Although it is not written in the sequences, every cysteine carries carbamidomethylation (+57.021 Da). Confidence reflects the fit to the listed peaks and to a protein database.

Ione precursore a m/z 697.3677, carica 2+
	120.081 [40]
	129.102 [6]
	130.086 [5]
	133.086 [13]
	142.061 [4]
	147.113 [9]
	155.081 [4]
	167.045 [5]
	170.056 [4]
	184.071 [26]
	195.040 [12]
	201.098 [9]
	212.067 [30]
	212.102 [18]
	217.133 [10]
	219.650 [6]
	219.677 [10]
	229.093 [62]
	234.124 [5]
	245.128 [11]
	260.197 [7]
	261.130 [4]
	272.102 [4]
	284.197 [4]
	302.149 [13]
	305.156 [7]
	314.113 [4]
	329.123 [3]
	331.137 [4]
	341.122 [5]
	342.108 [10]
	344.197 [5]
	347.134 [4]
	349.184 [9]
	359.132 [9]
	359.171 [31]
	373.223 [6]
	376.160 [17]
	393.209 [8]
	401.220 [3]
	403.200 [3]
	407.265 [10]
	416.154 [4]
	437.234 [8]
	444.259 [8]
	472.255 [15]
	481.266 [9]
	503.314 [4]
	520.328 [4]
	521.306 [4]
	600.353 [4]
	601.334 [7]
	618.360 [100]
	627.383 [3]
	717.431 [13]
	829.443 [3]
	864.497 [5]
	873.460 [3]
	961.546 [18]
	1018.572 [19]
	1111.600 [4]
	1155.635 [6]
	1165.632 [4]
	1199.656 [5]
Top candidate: NNFGPFVPNFLK
Confidence: confident
Formula: C68H96N16O16; Mass error: +1.3 ppm; Bond coverage: 10 of 11; Source protein: Ornithine aminotransferase (OAT, Q6LFH8); Residues: 165-176; Organism: Plasmodium falciparum; Order not fixed by the main ion series: none
Peak identities: y5 = 618.360; b2 = 229.093; imm. F = 120.081; int(PNF) = 359.171; b2-NH3 = 212.067; y9 = 1018.572; int(PN) = 212.102; y8 = 961.546; b3 = 376.160; int(PNFL) = 472.255; y6 = 717.431; int(FGP) = 302.149; int(PF) = 245.128; int(PF-CO) = 217.133; y3 = 407.265; y1 = 147.113; a2 = 201.098; b3-NH3 = 359.132; y5-NH3 = 601.334; y2 = 260.197; y1-H2O = 129.102; y7 = 864.497; y1-NH3 = 130.086; int(PFV) = 344.197; int(GP) = 155.081; b4-NH3 = 416.154; y10 = 1165.632; y4 = 521.306; int(GPFV) = 401.220

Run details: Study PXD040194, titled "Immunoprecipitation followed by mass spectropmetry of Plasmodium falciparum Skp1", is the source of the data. In terms of species, the sample is from Plasmodium falciparum 3D7. Cleaved with trypsin. Recorded with HCD fragmentation (instrument: Q Exactive HF).